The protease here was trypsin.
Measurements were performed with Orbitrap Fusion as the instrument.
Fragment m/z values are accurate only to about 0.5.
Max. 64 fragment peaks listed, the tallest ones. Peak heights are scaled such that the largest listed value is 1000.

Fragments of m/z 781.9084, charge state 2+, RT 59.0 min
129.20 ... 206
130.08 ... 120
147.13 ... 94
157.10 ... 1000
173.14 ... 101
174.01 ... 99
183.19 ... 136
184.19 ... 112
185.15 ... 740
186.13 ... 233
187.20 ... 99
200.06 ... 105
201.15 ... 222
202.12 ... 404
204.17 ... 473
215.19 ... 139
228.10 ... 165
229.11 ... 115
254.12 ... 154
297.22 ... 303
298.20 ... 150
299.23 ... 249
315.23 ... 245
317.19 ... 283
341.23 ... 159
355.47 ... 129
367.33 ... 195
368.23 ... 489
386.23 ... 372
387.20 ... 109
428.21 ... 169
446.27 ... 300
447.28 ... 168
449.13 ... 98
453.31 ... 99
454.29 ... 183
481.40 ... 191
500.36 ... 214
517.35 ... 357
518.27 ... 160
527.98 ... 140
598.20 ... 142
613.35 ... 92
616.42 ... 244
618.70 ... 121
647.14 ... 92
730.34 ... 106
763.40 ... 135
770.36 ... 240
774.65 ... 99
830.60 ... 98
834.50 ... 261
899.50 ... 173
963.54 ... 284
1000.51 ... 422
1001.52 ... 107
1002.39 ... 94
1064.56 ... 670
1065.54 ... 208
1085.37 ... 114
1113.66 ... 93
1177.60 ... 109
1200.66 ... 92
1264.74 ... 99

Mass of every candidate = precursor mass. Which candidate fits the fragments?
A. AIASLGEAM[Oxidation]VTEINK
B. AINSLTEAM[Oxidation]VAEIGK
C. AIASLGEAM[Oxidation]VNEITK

AINSLTEAM[Oxidation]VAEIGK, listed as B.

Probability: 99%
Fragment ions:
y1 +K	147.13
y2 +G	204.17
y3 +I	317.19
y4 +E	446.27
y5 +A	517.35
y6 +V	616.42
y7 +M[Oxidation]	763.40
y8 +A	834.50
y9 +E	963.54
y10 +T	1064.56
y11 +L	1177.60
y12 +S	1264.74
b2 +AI	185.15
b3 +N	299.23
b4 +S	386.23
y1-H2O	129.20
b4-H2O	368.23
b5-H2O	481.40
a2	157.10
b4 13C	387.20
y5 13C	518.27
y10 13C	1065.54